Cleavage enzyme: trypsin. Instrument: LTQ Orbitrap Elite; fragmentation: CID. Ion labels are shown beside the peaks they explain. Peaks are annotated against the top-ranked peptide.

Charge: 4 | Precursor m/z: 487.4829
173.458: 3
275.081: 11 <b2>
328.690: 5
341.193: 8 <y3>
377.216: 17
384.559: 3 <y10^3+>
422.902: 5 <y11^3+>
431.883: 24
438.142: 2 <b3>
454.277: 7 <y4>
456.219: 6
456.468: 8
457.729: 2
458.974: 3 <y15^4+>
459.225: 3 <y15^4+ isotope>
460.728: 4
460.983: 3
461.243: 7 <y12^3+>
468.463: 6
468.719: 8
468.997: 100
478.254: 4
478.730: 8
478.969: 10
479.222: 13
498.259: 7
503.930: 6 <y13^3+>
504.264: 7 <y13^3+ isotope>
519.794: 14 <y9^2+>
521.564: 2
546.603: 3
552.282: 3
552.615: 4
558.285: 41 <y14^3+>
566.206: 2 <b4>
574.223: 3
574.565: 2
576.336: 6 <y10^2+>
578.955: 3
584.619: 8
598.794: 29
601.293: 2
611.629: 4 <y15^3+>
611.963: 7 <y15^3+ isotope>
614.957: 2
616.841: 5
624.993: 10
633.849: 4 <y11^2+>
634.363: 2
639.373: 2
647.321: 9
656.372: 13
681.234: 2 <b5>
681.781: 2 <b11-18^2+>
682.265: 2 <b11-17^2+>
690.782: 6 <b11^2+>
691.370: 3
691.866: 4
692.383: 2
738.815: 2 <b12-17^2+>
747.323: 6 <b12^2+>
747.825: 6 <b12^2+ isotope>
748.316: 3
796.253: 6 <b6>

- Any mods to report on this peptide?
  Yes, namely carbamidomethylation on C2.

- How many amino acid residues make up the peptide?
  16 residues long.

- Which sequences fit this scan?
  NC[Carbamidomethyl]YQDDINRSNLLGHK
Match confidence: very strong, 99%